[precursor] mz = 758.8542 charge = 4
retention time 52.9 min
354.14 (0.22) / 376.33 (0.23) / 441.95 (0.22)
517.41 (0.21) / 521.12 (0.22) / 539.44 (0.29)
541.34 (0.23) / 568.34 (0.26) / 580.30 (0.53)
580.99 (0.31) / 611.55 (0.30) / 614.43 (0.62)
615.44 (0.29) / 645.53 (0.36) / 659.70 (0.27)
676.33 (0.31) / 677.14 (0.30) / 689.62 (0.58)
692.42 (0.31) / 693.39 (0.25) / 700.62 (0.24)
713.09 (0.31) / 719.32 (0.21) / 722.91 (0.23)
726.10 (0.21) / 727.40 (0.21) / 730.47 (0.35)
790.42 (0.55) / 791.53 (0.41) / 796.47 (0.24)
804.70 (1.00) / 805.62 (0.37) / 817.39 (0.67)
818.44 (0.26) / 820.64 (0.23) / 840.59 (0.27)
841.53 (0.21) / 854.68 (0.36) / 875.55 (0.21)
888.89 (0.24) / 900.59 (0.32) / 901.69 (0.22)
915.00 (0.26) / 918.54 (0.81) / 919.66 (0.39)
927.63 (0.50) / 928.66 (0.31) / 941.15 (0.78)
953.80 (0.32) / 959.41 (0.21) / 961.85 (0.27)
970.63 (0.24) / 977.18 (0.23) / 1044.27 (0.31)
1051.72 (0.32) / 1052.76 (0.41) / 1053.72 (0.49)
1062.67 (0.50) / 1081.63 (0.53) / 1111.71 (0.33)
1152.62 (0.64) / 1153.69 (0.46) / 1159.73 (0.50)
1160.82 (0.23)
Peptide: SSWQRGDTYAC(+71.04)VVMHEALHNHYTQK (confidence 70%)
Fragment matches: 376.33 is y3, 521.12 is y8²⁺, 539.44 is y4, 541.34 is b9²⁺, 645.53 is b5, 676.33 is y5, 689.62 is y11²⁺, 790.42 is y6, 804.70 is y13²⁺, 817.39 is b7, 818.44 is b7 isotope, 918.54 is b8, 919.66 is b8 isotope, 927.63 is y7, 928.66 is y7 isotope, 941.15 is y15²⁺, 953.80 is y23³⁺, 961.85 is b16²⁺, 1053.72 is b18²⁺, 1081.63 is b9, 1111.71 is y9, 1152.62 is b10, 1153.69 is b10 isotope

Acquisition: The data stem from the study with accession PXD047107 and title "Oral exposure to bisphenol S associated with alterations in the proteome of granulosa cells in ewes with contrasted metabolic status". The sample under study is from Ovis aries. Conditions of this sample: strain: Ile-de-France; material: granulosa cells from preovulatory follicles; fraction: gel band 2. Protease used: trypsin. Analysis was carried out on LTQ Orbitrap Velos. Fragment m/z values are accurate only to about 0.5.